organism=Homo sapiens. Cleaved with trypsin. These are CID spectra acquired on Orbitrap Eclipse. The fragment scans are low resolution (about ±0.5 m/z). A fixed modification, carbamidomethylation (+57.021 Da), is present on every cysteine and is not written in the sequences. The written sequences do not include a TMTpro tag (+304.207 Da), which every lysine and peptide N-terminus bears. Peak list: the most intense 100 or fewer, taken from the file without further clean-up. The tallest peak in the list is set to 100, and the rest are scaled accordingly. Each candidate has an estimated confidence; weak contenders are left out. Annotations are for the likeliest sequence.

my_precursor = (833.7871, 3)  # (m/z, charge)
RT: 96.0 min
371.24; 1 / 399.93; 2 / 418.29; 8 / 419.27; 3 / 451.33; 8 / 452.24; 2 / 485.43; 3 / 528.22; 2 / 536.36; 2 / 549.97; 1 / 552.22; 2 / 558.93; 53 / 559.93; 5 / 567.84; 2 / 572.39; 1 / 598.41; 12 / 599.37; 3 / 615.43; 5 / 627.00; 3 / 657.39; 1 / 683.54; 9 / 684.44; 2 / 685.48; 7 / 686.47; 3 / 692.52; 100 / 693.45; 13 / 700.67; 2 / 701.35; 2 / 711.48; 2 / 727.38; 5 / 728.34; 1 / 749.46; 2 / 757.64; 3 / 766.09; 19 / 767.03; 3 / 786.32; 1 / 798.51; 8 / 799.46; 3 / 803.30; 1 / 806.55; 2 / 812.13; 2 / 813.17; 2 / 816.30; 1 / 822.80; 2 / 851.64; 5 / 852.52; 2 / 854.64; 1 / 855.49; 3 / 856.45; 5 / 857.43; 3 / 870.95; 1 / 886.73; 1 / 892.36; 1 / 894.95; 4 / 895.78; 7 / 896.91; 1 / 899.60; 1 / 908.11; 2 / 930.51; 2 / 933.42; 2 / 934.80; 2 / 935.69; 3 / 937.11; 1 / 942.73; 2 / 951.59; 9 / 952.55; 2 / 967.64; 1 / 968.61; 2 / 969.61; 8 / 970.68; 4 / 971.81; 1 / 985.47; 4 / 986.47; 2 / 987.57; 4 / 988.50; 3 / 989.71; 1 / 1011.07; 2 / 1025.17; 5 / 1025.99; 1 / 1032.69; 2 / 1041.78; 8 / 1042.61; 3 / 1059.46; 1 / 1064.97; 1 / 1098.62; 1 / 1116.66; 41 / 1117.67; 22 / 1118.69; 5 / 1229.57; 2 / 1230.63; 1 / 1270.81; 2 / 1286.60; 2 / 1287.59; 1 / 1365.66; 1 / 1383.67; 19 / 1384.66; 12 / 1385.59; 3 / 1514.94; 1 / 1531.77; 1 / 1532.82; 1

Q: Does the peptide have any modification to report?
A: Yes. Present: oxidation on M16.

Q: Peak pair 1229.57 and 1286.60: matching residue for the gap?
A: Difference 57.03, in line with glycine (G) (residue mass 57.02).

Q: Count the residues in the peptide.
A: A total of 17 residues.

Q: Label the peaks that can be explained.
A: 451.33: y1 | 598.41: y2 | 727.38: y3 | 856.45: y4 | 985.47: y5 | 1229.57: y7 | 615.43: y7++ | 1286.60: y8 | 1383.67: y9 | 692.52: y9++ | 766.09: y10++ | 851.64: y12++ | 908.11: y13++ | 1041.78: y16++ | 418.29: b1 | 685.48: b4 | 798.51: b5 | 855.49: b6 | 969.61: b7 | 1116.66: b8 | 558.93: b8++ | 1270.81: b10 | 1025.17: b16++ | 683.54: y9-H2O++ | 627.00: b10-H2O++ | 951.59: b7-H2O or b15++ | 419.27: b1 M+1 | 452.24: y1 M+1 | 599.37: y2 M+1 | 686.47: b4 M+1 | 728.34: y3 M+1 | 799.46: b5 M+1 | 857.43: y4 M+1 | 970.68: b7 M+1 | 986.47: y5 M+1 | 1117.67: b8 M+1 | 1230.63: y7 M+1 | 1287.59: y8 M+1 | 1384.66: y9 M+1

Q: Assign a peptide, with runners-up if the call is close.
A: LPGLLGNFPGPFEEEM(ox)K (99%)

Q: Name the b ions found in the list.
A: b1, b4, b5, b6, b7, b8, b10 and b16.

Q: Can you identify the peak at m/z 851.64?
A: The ion y12++ accounts for m/z 851.64: the last 12 residues (GNFPGPFEEEMK), charge 2+.

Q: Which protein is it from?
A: Acid ceramidase (ASAH1, Q13510), residues 101 to 117.

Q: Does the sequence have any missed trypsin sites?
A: Zero missed sites.